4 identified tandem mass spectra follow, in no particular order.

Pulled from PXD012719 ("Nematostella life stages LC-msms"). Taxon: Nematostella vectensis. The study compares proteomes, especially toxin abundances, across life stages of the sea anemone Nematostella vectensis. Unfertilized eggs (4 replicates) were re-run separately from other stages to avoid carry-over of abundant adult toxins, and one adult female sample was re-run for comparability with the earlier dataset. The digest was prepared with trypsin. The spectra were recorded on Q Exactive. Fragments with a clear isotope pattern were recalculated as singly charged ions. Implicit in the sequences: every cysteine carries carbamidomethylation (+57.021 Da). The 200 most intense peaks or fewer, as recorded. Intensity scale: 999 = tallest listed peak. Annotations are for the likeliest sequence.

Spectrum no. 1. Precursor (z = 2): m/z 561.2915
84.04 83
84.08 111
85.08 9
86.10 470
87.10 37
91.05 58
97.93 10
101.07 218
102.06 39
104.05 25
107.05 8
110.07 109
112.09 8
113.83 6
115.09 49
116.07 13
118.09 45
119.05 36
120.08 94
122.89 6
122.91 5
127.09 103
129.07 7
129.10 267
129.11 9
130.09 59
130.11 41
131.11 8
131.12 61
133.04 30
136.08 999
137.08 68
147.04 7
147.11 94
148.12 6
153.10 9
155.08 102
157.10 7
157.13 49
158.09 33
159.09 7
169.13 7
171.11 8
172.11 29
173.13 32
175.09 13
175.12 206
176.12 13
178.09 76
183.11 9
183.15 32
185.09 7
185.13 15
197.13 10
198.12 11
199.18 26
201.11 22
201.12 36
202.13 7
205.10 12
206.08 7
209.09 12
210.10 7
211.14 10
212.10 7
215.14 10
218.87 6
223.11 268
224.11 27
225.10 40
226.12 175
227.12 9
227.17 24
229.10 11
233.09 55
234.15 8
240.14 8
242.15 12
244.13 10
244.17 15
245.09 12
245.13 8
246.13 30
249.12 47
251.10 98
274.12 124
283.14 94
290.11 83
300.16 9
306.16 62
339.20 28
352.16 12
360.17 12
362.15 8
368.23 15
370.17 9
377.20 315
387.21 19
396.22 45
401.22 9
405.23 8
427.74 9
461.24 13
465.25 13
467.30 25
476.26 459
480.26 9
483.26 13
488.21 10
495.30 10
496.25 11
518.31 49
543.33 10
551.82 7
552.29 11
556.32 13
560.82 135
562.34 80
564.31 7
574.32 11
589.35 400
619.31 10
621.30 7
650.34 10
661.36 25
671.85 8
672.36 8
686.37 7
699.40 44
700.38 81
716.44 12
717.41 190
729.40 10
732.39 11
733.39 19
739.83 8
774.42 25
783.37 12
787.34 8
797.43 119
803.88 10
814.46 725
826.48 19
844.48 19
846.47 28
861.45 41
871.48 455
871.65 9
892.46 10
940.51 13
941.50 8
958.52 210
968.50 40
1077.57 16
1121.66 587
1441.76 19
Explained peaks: 136.08: imm. Y; 814.46: y7; 86.10: imm. L/I; 476.26: y4; 871.48: y8; 589.35: y5; 377.20: y3; 223.11: a2; 101.07: imm. Q; 958.52: y9; 175.12: y1; 717.41: y6; 226.12: internal-PQ; 797.43: y7-NH3; 127.09: internal-GP-CO; 155.08: internal-GP; 251.10: b2; 283.14: internal-GPQ; 84.04: imm. Q-NH3; 290.11: b3-H2O; 700.38: y6-NH3; 137.08: imm. Y iso1; 306.16: y2; 233.09: b2-H2O; 396.22: internal-GPQL; 87.10: imm. L/I iso1; 158.09: y1-NH3; 339.20: internal-PQL; 224.11: a2 iso1; 104.05: imm. M; 176.12: y1 iso1; 242.15: internal-QL; 360.17: y3-NH3; 552.29: prec-H2O^2; 198.12: internal-PQ-CO; 427.74: y8-NH3^2; 370.17: internal-SGPQ; 129.11: imm. R; 227.12: internal-PQ iso1; 171.11: internal-VA; 112.09: imm. R-NH3
Best hit: YSGPQLVAMR
Reliability: 99%
Precursor mass error: -1.3 ppm

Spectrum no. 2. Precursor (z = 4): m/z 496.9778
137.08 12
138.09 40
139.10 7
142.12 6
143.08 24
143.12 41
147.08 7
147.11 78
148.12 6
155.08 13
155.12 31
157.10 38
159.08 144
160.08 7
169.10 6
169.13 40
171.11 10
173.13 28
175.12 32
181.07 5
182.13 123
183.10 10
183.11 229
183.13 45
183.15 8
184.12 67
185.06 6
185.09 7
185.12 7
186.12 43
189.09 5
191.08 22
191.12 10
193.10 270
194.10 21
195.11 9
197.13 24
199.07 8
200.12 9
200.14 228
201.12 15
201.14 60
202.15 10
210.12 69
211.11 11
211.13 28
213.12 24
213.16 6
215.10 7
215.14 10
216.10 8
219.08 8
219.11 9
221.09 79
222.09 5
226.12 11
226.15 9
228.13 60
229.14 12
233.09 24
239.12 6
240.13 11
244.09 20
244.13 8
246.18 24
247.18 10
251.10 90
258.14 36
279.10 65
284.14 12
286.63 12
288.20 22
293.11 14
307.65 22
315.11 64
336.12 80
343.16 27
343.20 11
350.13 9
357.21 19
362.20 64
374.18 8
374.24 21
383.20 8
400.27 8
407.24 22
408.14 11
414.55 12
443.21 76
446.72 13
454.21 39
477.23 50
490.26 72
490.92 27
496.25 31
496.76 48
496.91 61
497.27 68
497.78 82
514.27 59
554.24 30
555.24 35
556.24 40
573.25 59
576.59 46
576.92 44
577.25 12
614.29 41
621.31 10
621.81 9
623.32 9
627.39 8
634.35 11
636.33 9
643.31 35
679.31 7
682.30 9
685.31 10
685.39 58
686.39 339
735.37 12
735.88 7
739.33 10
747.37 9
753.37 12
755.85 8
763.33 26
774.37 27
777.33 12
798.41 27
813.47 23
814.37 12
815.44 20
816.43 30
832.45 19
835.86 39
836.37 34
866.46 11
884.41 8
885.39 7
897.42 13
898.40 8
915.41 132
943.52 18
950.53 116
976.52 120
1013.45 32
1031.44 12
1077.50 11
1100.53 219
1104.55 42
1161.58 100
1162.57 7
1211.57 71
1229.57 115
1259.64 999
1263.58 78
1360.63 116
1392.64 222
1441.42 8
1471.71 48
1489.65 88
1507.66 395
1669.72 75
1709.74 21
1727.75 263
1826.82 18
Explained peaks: 1507.66: y13; 1727.75: y15; 1392.64: y12; 1100.53: y10; 159.08: b2; 915.41: y8; 1229.57: y11; 1489.65: y13-H2O; 336.12: internal-GYD; 147.11: y1; 1211.57: y11-H2O; 362.20: y3; 228.13: internal-AVG; 477.23: y4; 576.59: y15^3; 576.92: y15^3 iso1; 614.29: y5; 138.09: y2^2; 835.86: y14^2; 258.14: b3; 343.16: y6^2; 307.65: y5^2; 1709.74: y15-H2O; 1826.82: y16; 229.14: internal-AVG iso1; 577.25: y15^3 iso2; 814.37: y7; 240.13: b3-H2O; 408.14: internal-DYE; 160.08: b2 iso1; 148.12: y1 iso1
Best hit: SAVGYDYEGKTEAHDSQK
Reliability: 99%
Precursor mass error: +0.5 ppm

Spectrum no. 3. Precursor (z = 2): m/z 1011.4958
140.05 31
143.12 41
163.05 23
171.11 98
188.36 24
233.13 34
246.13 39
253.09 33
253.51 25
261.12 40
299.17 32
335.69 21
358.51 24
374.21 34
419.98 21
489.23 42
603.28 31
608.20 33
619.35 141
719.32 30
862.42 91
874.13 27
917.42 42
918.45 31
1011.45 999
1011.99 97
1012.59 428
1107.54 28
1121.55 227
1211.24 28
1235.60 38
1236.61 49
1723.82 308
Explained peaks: 1723.82: y14; 1121.55: y9; 619.35: y5; 171.11: b2; 862.42: y14^2; 1236.61: y10 iso1; 489.23: internal-PYLD; 143.12: a2; 261.12: internal-PY; 1235.60: y10; 233.13: internal-PY-CO; 374.21: internal-PYL; 299.17: b3; 603.28: internal-PYLDN
Best hit: AVQPYLDNPEFEPDFIK
Reliability: 90%
Precursor mass error: -0.6 ppm

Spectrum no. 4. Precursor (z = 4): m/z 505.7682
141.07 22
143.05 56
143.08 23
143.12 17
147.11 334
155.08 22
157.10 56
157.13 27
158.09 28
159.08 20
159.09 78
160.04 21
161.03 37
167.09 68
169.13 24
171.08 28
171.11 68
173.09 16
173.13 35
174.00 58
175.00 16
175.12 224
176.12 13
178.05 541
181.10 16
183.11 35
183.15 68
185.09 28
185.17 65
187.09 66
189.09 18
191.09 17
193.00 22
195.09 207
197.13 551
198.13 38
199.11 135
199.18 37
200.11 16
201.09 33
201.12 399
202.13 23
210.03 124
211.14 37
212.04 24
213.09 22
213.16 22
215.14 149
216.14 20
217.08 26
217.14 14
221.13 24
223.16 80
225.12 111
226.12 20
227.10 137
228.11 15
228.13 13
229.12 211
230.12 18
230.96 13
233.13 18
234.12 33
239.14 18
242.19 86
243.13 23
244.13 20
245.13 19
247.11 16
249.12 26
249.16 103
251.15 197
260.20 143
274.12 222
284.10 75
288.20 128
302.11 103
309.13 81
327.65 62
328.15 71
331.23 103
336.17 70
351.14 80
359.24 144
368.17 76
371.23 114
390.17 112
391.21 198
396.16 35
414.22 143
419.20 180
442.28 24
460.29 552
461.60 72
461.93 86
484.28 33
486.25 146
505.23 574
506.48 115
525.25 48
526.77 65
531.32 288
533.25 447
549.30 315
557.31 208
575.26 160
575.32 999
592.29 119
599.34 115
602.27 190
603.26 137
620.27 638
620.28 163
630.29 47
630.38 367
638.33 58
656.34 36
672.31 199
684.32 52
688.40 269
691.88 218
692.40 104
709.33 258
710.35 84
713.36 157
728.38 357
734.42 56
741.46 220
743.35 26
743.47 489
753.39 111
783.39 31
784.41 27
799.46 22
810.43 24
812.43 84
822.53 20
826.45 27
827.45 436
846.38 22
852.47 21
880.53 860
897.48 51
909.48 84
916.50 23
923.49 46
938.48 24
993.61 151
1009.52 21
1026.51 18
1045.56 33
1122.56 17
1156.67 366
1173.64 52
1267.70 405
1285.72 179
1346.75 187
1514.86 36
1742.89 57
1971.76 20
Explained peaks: 880.53: y8; 743.47: y7; 533.25: b5-H2O; 1267.70: y11-H2O; 630.38: y6; 1156.67: y10; 147.11: y1; 531.32: y5; 691.88: y12^2; 419.20: b4-H2O; 1285.72: y11; 620.28: b6-H2O; 993.61: y9; 215.14: a2; 260.20: y2; 414.22: internal-YLH; 390.17: internal-PEY; 225.12: b2-H2O; 753.39: internal-PEYLHL; 331.23: y3; 461.93: y12^3 iso1; 242.19: y2-H2O; 309.13: internal-GHN; 461.60: y12^3; 630.29: b11-H2O^2; 396.16: internal-GHNS; 243.13: b2; 846.38: b8-H2O; 216.14: a2 iso1
Best hit: ELGHNSPEYLHLVAEALK
Reliability: 99%
Precursor mass error: +0.6 ppm